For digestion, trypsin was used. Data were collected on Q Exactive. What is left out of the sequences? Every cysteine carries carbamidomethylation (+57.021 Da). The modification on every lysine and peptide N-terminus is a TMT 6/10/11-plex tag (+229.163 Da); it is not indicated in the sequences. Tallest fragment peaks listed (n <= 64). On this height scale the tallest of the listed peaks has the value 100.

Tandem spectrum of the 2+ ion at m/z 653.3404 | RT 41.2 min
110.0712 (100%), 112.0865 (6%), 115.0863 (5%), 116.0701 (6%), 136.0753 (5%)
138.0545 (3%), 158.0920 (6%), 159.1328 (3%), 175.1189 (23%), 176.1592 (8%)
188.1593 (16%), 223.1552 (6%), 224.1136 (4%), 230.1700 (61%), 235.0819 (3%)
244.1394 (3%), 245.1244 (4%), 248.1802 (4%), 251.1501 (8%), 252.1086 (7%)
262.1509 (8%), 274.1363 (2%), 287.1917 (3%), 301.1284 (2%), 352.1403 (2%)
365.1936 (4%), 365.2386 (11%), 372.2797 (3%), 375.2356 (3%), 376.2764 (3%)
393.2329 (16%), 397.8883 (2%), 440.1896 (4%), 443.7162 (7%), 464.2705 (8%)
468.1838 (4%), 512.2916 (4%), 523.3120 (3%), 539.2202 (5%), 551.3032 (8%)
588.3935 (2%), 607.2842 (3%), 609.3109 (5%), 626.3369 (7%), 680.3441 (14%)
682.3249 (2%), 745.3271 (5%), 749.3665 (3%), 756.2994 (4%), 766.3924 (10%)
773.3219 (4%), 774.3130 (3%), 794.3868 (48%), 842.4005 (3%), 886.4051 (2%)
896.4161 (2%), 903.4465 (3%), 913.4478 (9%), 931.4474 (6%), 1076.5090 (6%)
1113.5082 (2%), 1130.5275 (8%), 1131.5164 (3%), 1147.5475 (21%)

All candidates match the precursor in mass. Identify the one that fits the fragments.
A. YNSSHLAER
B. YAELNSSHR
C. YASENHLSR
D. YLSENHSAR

C
b and y ions with a match: 3 for A, 5 for B, 12 for C and 3 for D.

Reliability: confident
Fragment annotation: 110.07 = H immonium, 112.09 = R-NH3 immonium, 136.08 = Y immonium, 158.09 = y1-NH3+, 175.12 = y1+, 223.16 = int. HL-CO, 224.11 = int. NH-CO, 230.17 = cleaved tag, 244.14 = y2-H2O+, 245.12 = y2-NH3+, 251.15 = int. HL, 252.11 = int. NH, 262.15 = y2+, 365.19 = int. NHL, 365.24 = a1+, 375.24 = y3+, 393.23 = b1+, 464.27 = b2+, 468.18 = int. SENH, 512.29 = y4+, 523.31 = a3+, 551.30 = b3+, 609.31 = y5-NH3+, 626.34 = y5+, 680.34 = b4+, 766.39 = a5+, 794.39 = b5+, 896.42 = y8-NH3+, 903.45 = a6+, 913.45 = y8+, 931.45 = b6+